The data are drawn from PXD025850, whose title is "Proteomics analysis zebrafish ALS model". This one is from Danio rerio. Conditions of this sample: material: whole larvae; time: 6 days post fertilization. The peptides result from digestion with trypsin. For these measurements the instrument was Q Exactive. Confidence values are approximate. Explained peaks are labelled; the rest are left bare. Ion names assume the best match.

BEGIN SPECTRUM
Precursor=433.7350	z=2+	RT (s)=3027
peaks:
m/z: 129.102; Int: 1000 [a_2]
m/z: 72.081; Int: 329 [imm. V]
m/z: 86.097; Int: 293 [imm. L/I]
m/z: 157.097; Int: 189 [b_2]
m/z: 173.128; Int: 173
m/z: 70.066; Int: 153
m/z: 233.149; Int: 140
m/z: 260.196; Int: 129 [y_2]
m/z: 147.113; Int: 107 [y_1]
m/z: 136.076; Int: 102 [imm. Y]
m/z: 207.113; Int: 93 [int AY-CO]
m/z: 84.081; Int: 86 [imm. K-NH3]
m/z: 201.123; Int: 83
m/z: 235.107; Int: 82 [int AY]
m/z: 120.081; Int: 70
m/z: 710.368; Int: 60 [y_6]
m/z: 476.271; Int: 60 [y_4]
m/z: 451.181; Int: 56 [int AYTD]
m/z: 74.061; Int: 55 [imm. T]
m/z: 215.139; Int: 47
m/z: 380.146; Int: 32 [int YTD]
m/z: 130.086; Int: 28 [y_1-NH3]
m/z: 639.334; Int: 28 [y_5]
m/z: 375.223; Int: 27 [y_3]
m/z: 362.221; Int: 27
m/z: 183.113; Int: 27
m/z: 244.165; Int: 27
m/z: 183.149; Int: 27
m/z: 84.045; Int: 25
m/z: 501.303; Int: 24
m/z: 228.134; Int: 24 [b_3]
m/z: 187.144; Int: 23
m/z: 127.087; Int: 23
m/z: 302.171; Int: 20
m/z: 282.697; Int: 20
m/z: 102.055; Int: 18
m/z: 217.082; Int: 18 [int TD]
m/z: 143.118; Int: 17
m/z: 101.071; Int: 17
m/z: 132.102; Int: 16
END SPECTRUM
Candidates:
* GVAYTDIK	99%
PTMs: none; Chemical formula: C39H63N9O13; Calculated monoisotopic mass: 865.4545 Da; Error: +1.1 ppm; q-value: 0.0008; Precursor neutral mass: 865.455 Da